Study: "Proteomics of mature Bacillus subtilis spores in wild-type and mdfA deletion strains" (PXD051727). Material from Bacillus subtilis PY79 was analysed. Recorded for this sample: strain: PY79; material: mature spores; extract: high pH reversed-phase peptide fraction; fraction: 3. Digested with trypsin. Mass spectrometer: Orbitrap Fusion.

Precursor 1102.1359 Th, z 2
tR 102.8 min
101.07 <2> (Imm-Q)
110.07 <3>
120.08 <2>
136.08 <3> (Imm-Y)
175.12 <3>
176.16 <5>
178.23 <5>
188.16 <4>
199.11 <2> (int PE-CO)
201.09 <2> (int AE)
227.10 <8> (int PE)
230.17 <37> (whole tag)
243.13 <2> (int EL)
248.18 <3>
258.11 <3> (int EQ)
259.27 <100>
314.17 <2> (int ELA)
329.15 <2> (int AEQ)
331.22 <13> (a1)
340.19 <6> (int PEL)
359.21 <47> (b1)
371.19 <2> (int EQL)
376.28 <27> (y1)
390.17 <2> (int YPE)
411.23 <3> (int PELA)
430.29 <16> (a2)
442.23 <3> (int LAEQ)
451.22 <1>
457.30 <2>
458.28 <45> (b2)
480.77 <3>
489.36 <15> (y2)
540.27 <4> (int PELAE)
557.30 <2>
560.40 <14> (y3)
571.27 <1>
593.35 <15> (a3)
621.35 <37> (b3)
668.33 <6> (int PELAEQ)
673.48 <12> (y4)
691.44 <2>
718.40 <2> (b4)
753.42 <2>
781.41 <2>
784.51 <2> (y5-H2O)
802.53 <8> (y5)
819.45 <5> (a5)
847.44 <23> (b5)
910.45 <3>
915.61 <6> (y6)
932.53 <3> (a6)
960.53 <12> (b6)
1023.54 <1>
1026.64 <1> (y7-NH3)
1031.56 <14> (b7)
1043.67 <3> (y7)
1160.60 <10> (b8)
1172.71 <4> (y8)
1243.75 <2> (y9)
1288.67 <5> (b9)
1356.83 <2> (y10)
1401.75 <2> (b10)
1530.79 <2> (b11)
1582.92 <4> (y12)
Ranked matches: {"[+229.1629]-EVYPELAEQLELAIK[+229.1629]": "very high"}
PTMs: a TMT 6/10/11-plex tag on the N-terminus and a TMT 6/10/11-plex tag on K15; Calculated monoisotopic mass: 2202.2553 Da; Error: +0.9 ppm; Share of listed intensity explained: 75%; Bonds covered: 14 of 14; Protein: Transketolase (tkt, P45694); Residues: 320-334; Species: Bacillus subtilis